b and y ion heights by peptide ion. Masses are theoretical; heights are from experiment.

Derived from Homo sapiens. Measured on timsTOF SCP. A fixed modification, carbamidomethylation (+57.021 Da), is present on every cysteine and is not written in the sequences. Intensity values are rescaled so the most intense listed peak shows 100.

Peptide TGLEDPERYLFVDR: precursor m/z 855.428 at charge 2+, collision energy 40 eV
mz=272.160 int=100 b3
mz=516.230 int=82 b5
mz=536.283 int=74 y4
mz=742.325 int=63 b7
mz=1321.642 int=33 b11

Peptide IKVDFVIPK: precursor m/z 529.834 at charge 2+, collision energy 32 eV
mz=242.186 int=41 b2
mz=244.166 int=76 y2
mz=341.255 int=91 b3
mz=357.250 int=64 y3
mz=456.282 int=56 b4
mz=456.318 int=89 y4
mz=603.350 int=52 b5
mz=603.386 int=100 y5
mz=702.419 int=85 b6
mz=718.413 int=80 y6
mz=815.503 int=56 b7
mz=817.482 int=76 y7
mz=912.555 int=35 b8
mz=945.577 int=46 y8

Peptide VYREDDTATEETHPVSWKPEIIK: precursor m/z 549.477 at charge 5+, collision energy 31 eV
mz=260.197 int=31 y2
mz=300.192 int=33 y5++
mz=364.239 int=34 y6++
mz=373.281 int=23 y3
mz=389.672 int=77 b6++
mz=419.240 int=9 b3
mz=440.196 int=34 b7++
mz=457.279 int=22 y7++
mz=500.795 int=29 y8++
mz=502.324 int=19 y4
mz=526.238 int=34 b9++
mz=548.283 int=27 b4
mz=550.329 int=48 y9++
mz=598.856 int=47 y10++
mz=599.376 int=100 y5
mz=663.310 int=30 b5
mz=667.385 int=22 y11++
mz=717.909 int=22 y12++
mz=727.471 int=14 y6
mz=778.337 int=74 b6
mz=782.430 int=21 y13++
mz=846.951 int=32 y14++
mz=879.384 int=30 b7
mz=897.475 int=16 y15++
mz=913.551 int=17 y7
mz=932.994 int=20 y16++
mz=950.421 int=32 b8
mz=1000.583 int=25 y8
mz=1196.704 int=6 y10

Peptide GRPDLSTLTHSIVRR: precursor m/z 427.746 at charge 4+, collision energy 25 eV
mz=313.666 int=67 b6++
mz=315.706 int=68 y5++
mz=384.235 int=71 y6++
mz=426.210 int=70 b4
mz=430.288 int=30 y3
mz=434.759 int=30 y7++
mz=491.301 int=97 y8++
mz=539.294 int=49 b5
mz=541.825 int=68 y9++
mz=543.373 int=58 y4
mz=585.341 int=80 y10++
mz=626.326 int=49 b6
mz=630.405 int=53 y5
mz=641.883 int=100 y11++
mz=699.397 int=27 y12++
mz=727.373 int=83 b7
mz=767.464 int=6 y6

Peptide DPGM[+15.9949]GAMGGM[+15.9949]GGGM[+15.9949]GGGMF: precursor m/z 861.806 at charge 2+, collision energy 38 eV
mz=270.108 int=97 b3
mz=297.127 int=73 y2
mz=354.148 int=100 y3
mz=417.144 int=69 b4
mz=545.202 int=82 b6
mz=615.227 int=50 y6
mz=672.248 int=97 y7
mz=676.243 int=88 b7
mz=729.269 int=72 y8
mz=733.264 int=53 b8
mz=786.291 int=62 y9
mz=937.321 int=67 b10
mz=1051.364 int=54 b12
mz=1312.443 int=45 b15
mz=1369.464 int=17 b16
mz=1426.485 int=75 b17

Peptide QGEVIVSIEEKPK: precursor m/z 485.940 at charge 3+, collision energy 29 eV
mz=244.166 int=37 y2
mz=315.130 int=81 b3
mz=372.219 int=71 y6++
mz=372.261 int=63 y3
mz=414.198 int=63 b4
mz=465.269 int=35 y8++
mz=501.303 int=32 y4
mz=521.811 int=37 y9++
mz=527.282 int=54 b5
mz=571.345 int=34 y10++
mz=630.346 int=14 y5
mz=743.430 int=32 y6
mz=830.462 int=100 y7

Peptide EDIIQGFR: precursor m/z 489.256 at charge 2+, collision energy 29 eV
mz=245.077 int=21 b2
mz=322.187 int=19 y2
mz=358.161 int=47 b3
mz=379.209 int=100 y3
mz=507.267 int=100 y4
mz=620.352 int=91 y5
mz=733.436 int=17 y6
mz=848.462 int=28 y7

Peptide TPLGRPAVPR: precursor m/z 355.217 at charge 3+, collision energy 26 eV
mz=272.172 int=14 y2
mz=312.192 int=35 b3
mz=348.219 int=34 y6++
mz=371.240 int=52 y3
mz=376.730 int=78 y7++
mz=433.272 int=61 y8++
mz=442.277 int=34 y4
mz=481.798 int=94 y9++
mz=539.330 int=100 y5

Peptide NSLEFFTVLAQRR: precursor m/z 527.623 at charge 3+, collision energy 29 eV
mz=315.166 int=31 b3
mz=422.262 int=36 y7++
mz=495.796 int=65 y8++
mz=530.316 int=42 y4
mz=569.330 int=100 y9++
mz=633.851 int=55 y10++
mz=643.400 int=42 y5
mz=690.393 int=60 y11++
mz=733.909 int=80 y12++
mz=738.346 int=10 b6
mz=843.516 int=37 y7

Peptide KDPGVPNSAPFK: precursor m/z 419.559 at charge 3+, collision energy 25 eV
mz=244.129 int=46 b2
mz=294.181 int=56 y2
mz=341.182 int=82 b3
mz=380.703 int=72 y7++
mz=391.234 int=31 y3
mz=398.203 int=75 b4
mz=430.237 int=29 y8++
mz=462.271 int=50 y4
mz=497.272 int=100 b5
mz=549.303 int=74 y5
mz=564.788 int=54 y11++
mz=594.325 int=69 b6
mz=663.346 int=52 y6
mz=708.367 int=46 b7
mz=760.399 int=35 y7
mz=795.400 int=8 b8

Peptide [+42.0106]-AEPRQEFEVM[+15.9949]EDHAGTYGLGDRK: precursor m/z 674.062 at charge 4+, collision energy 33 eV
mz=294.677 int=63 y5++
mz=475.262 int=65 y4
mz=496.251 int=45 b4
mz=519.272 int=62 y10++
mz=587.802 int=65 y11++
mz=588.346 int=60 y5
mz=624.310 int=37 b5
mz=645.315 int=21 y12++
mz=645.368 int=100 y6
mz=753.353 int=55 b6
mz=783.354 int=22 y14++
mz=808.431 int=55 y7
mz=832.888 int=66 y15++
mz=897.410 int=50 y16++
mz=900.421 int=26 b7
mz=943.405 int=53 b16++
mz=1029.464 int=30 b8
mz=1037.537 int=49 y10
mz=1053.447 int=59 b18++

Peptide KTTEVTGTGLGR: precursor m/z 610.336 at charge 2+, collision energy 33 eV
mz=402.246 int=84 y4
mz=460.240 int=91 b4
mz=503.294 int=67 y5
mz=559.309 int=70 b5
mz=560.315 int=96 y6
mz=660.356 int=100 b6
mz=661.363 int=53 y7
mz=760.431 int=39 y8
mz=889.474 int=44 y9
mz=990.521 int=55 y10
mz=1091.569 int=75 y11

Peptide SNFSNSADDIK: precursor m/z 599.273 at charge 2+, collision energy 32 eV
mz=202.082 int=24 b2
mz=260.197 int=90 y2
mz=349.151 int=42 b3
mz=375.224 int=35 y3
mz=436.183 int=39 b4
mz=490.251 int=30 y4
mz=561.288 int=58 y5
mz=637.258 int=18 b6
mz=648.320 int=73 y6
mz=708.295 int=8 b7
mz=762.363 int=87 y7
mz=849.395 int=76 y8
mz=996.463 int=100 y9
mz=1110.506 int=10 y10